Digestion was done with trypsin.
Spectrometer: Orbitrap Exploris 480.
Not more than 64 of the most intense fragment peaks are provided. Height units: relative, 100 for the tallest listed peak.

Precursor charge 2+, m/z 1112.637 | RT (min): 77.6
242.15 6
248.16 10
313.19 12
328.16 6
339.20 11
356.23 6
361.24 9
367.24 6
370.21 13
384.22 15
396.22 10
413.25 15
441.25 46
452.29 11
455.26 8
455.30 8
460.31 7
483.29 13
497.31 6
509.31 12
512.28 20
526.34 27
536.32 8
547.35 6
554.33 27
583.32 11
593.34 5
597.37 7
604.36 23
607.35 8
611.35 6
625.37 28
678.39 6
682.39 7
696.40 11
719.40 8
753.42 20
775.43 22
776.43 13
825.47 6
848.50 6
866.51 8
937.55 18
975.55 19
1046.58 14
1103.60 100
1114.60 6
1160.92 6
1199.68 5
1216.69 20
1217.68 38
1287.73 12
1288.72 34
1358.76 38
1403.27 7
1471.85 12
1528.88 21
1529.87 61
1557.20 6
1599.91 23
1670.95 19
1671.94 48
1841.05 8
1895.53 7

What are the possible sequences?
AALGAGIAAGLAALGASLGNGSVITK, confident, 99%

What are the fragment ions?
* 248.16 = y2
* 361.24 = y3
* 460.31 = y4
* 547.35 = y5
* 604.36 = y6
* 775.43 = y8
* 975.55 = y10
* 1046.58 = y11
* 1103.60 = y12
* 1216.69 = y13
* 1287.73 = y14
* 1358.76 = y15
* 1471.85 = y16
* 1528.88 = y17
* 1599.91 = y18
* 1670.95 = y19
* 1841.05 = y21
* 313.19 = b4
* 384.22 = b5
* 441.25 = b6
* 554.33 = b7
* 625.37 = b8
* 696.40 = b9
* 753.42 = b10
* 866.51 = b11
* 937.55 = b12
* 1199.68 = y13-NH3
* 536.32 = b7-H2O
* 607.35 = b8-H2O
* 678.39 = b9-H2O
* 848.50 = b11-H2O
* 356.23 = a5
* 413.25 = a6
* 526.34 = a7
* 597.37 = a8
* 242.15 = ALG internal

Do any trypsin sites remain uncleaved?
No missed cleavages.

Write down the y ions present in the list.
y2, y3, y4, y5, y6, y8, y10, y11, y12, y13, y14, y15, y16, y17, y18, y19 and y21.